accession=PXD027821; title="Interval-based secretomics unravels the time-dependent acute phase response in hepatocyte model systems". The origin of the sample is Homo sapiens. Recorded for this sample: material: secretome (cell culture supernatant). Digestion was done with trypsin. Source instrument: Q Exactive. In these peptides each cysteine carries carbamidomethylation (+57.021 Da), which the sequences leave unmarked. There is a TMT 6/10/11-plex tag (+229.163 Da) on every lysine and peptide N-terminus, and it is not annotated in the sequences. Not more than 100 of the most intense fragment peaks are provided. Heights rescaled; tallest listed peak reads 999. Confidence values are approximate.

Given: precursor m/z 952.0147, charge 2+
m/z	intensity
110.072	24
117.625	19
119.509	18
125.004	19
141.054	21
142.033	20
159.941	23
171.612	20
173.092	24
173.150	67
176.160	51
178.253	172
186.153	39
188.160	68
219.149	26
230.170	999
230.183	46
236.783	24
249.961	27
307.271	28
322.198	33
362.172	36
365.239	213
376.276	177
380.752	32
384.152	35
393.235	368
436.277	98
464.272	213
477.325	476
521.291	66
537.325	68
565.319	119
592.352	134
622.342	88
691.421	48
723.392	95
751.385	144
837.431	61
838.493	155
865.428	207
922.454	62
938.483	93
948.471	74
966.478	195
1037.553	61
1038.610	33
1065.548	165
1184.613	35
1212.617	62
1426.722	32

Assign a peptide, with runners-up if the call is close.
YATGENTVFVDTK
Conf.: high, 99%

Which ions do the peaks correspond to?
intact tag 230.17 | y2+ 477.33 | b1+ 393.24 | a1+ 365.24 | b2+ 464.27 | b6+ 865.43 | b7+ 966.48 | y1+ 376.28 | b8+ 1065.55 | y5+ 838.49 | b5+ 751.39 | y3+ 592.35 | b3+ 565.32 | a2+ 436.28 | a5+ 723.39 | a7+ 938.48 | b4+ 622.34 | b7-H2O+ 948.47 | a3+ 537.33 | b9+ 1212.62 | a8+ 1037.55 | a6+ 837.43 | y4+ 691.42 | internal FVD 362.17 | a9+ 1184.61 | y7+ 1038.61 | b11+ 1426.72 | internal AT 173.09

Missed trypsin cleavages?
Zero.